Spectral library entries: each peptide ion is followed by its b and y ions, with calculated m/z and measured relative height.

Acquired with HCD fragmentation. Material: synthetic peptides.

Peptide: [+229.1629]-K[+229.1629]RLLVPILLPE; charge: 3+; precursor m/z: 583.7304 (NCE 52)
148.060	6	y1
245.113	100	y2
294.218	2	b1^2+
372.268	22	b2^2+
428.810	15	b3^2+
485.352	35	b4^2+
534.887	19	b5^2+
583.413	23	b6^2+
587.428	4	b1
639.955	6	b7^2+
743.529	3	b2
856.613	2	b3
969.697	4	b4
1068.766	2	b5
1278.903	1	b7

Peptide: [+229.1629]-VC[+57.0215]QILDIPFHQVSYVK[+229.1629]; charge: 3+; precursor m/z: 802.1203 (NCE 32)
376.276	33	y1
475.344	22	y2
545.316	33	y7^2+
638.407	11	y3
667.377	33	y9^2+
723.919	44	y10^2+
725.440	67	y4
726.897	22	b10^2+
730.412	11	b4
790.926	44	b11^2+
824.508	56	y5
840.461	22	b12^2+
952.567	44	y6
958.523	100	b6
1071.607	44	b7
1315.728	22	b9
1446.831	11	y10

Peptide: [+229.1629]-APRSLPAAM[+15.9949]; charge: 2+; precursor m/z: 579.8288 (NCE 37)
166.053	37	y1
237.090	26	y2
301.207	43	b1
308.127	3	y3
321.200	27	b4^2+
377.742	31	b5^2+
398.260	2	b2
405.180	25	y4
426.269	34	b6^2+
461.787	87	b7^2+
497.306	100	b8^2+
518.264	2	y5
554.361	7	b3
641.393	7	b4
754.477	13	b5
858.450	10	y8
922.567	20	b7
993.604	9	b8

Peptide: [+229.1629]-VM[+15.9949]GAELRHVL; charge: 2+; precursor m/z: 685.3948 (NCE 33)
231.170	7	y2
329.239	62	b1
368.229	34	y3
476.274	10	b2
501.784	50	b7^2+
521.279	3	y9^2+
524.330	13	y4
570.313	30	b8^2+
604.333	6	b4
619.847	71	b9^2+
637.414	100	y5
733.375	53	b5
766.457	5	y6
837.494	6	y7
846.459	7	b6
894.516	23	y8
1002.560	9	b7
1041.551	17	y9

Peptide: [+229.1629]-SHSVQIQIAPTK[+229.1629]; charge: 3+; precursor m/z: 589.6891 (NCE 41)
227.634	4	b2^2+
271.150	18	b3^2+
287.692	10	y3^2+
317.202	3	b1
320.684	12	b4^2+
376.276	35	y1
384.714	100	b5^2+
441.256	19	b6^2+
454.261	16	b2
477.323	23	y2
505.285	9	b7^2+
541.293	25	b3
574.376	80	y3
640.362	40	b4
645.413	35	y4
758.497	9	y5
768.420	28	b5
881.504	11	b6
886.556	1	y6
1009.563	3	b7